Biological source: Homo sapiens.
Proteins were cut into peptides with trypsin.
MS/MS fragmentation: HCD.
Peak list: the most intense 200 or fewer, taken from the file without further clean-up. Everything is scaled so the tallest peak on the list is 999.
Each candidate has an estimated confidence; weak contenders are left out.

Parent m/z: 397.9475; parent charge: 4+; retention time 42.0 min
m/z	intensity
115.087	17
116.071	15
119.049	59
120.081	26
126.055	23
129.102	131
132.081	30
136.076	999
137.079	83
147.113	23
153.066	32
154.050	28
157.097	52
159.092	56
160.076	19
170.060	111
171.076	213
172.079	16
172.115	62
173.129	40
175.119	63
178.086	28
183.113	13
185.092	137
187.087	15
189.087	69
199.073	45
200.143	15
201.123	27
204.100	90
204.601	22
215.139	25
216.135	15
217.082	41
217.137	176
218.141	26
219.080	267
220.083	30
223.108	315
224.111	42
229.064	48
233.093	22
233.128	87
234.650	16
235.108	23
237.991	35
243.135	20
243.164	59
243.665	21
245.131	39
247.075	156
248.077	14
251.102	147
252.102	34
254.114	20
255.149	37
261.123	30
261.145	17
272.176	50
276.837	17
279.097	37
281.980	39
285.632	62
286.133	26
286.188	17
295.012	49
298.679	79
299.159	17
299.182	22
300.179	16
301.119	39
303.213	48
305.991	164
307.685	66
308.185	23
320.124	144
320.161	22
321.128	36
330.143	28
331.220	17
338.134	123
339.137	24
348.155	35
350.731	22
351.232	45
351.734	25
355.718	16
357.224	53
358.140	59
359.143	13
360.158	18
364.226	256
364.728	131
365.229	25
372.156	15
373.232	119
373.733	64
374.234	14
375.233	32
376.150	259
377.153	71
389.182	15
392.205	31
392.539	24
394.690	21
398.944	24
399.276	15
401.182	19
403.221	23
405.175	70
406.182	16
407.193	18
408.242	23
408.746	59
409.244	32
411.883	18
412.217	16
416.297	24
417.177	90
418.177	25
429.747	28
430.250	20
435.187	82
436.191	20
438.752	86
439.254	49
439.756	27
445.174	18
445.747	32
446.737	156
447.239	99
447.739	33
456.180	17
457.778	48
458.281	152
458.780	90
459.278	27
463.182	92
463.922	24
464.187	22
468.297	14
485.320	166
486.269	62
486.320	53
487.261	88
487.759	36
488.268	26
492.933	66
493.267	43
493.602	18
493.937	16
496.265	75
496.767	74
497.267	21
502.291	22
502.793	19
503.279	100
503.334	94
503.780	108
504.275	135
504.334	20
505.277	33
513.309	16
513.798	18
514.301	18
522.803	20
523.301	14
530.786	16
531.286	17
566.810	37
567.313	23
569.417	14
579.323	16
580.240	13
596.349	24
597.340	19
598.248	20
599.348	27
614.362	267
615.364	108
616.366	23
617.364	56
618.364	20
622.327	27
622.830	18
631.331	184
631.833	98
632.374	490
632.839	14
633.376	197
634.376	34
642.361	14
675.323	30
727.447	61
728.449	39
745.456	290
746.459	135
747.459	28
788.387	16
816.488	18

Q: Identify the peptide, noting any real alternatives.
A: SYSPYDMLESIRK (confident)

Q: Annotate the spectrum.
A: 147.113 = y1, 303.213 = y2, 416.297 = y3, 503.334 = y4, 632.374 = y5, 745.456 = y6, 373.232 = y6++, 438.752 = y7++, 496.265 = y8++, 251.102 = b2, 338.134 = b3, 435.187 = b4, 598.248 = b5, 129.102 = y1-H2O, 286.188 = y2-NH3, 485.320 = y4-H2O, 243.164 = y4-H2O++, 614.362 = y5-H2O, 307.685 = y5-H2O++, 727.447 = y6-H2O, 364.226 = y6-H2O++, 429.747 = y7-H2O++, 487.261 = y8-H2O++, 233.093 = b2-H2O, 320.124 = b3-H2O, 417.177 = b4-H2O, 580.240 = b5-H2O, 223.108 = a2, 407.193 = a4, 157.097 = internal-SP-CO, 173.129 = internal-SI-CO, 183.113 = internal-SI-H2O, 185.092 = internal-SP, 189.087 = internal-ES-CO, 199.073 = internal-ES-H2O, 201.123 = internal-SI, 215.139 = internal-LE-CO, 217.082 = internal-ES, 217.137 = internal-ML-CO, 219.080 = internal-DM-CO, 233.128 = internal-PY-CO, 243.135 = internal-LE, 245.131 = internal-ML, 247.075 = internal-DM, 261.123 = internal-PY, 279.097 = internal-YD, 330.143 = internal-YSP-H2O, 348.155 = internal-YSP, 357.224 = internal-SIR, 360.158 = internal-DML, 376.150 = internal-PYD, 463.182 = internal-SPYD, 486.269 = internal-ESIR, 136.076 = Y immonium, 137.079 = Y immonium isotope, 218.141 = internal-ML-CO isotope, 220.083 = internal-DM-CO isotope, 224.111 = a2 isotope, 243.665 = y4-H2O++ isotope, 248.077 = internal-DM isotope, 308.185 = y5-H2O++ isotope, 321.128 = b3-H2O isotope, 339.137 = b3 isotope, 364.728 = y6-H2O++ isotope, 365.229 = y6-H2O++ 2nd isotope, 373.733 = y6++ isotope, 374.234 = y6++ 2nd isotope, 377.153 = internal-PYD isotope, 418.177 = b4-H2O isotope, 430.250 = y7-H2O++ isotope, 436.191 = b4 isotope, 439.254 = y7++ isotope, 439.756 = y7++ 2nd isotope, 464.187 = internal-SPYD isotope, 486.320 = y4-H2O isotope, 487.759 = y8-H2O++ isotope, 496.767 = y8++ isotope, 497.267 = y8++ 2nd isotope, 504.334 = y4 isotope, 615.364 = y5-H2O isotope, 616.366 = y5-H2O 2nd isotope, 633.376 = y5 isotope, 634.376 = y5 2nd isotope, 728.449 = y6-H2O isotope, 746.459 = y6 isotope, 747.459 = y6 2nd isotope

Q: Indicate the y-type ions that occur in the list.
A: y1, y2, y3, y4, y5, y6, y7 and y8.

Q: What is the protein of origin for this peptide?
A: Annexin A2 (ANXA2, P07355), residues 234 to 246; it is shared, with other genes numbering 1.

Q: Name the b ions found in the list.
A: b2, b3, b4 and b5.

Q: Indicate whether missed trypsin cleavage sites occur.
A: 1 missed, following R12.